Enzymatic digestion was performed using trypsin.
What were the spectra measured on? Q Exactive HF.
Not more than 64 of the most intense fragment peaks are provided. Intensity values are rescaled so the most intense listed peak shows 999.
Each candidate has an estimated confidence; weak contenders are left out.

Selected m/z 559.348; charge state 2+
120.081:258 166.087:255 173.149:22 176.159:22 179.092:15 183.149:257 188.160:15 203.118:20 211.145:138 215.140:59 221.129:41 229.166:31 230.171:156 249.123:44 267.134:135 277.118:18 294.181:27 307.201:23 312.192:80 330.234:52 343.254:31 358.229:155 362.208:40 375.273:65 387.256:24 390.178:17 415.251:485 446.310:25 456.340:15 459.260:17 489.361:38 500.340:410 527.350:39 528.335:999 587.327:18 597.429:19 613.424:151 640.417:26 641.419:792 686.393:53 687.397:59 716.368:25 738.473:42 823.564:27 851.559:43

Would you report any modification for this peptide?
Yes, the peptide has a TMT 6/10/11-plex tag on the N-terminus.

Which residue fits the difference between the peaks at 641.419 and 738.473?
The difference is 97.054, which corresponds to proline (P), residue mass 97.053.

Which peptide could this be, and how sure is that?
- (+229.16)-QGLLPLTF (99%)

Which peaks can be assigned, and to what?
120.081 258 imm. F
166.087 255 y1+
173.149 22 ?
176.159 22 ?
179.092 15 ?
183.149 257 internal LP-CO
188.160 15 ?
203.118 20 ?
211.145 138 internal LP
215.140 59 internal LT
221.129 41 ?
229.166 31 ?
230.171 156 whole tag
249.123 44 y2-H2O+
267.134 135 y2+
277.118 18 ?
294.181 27 internal PLT-H2O
307.201 23 ?
312.192 80 internal PLT
330.234 52 a1+
343.254 31 ?
358.229 155 b1+
362.208 40 y3-H2O+
375.273 65 ?
387.256 24 a2+
390.178 17 ?
415.251 485 b2+
446.310 25 ?
456.340 15 ?
459.260 17 y4-H2O+
489.361 38 ?
500.340 410 a3+
527.350 39 ?
528.335 999 b3+
587.327 18 ?
597.429 19 ?
613.424 151 a4+
640.417 26 ?
641.419 792 b4+
686.393 53 ?
687.397 59 ?
716.368 25 ?
738.473 42 b5+
823.564 27 a6+
851.559 43 b6+

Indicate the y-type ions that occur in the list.
y1 and y2.

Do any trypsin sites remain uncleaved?
Missed cleavages: none.

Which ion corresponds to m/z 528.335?
The signal at m/z 528.335 corresponds to b3+, namely the first 3 residues (QGL), charge 1+.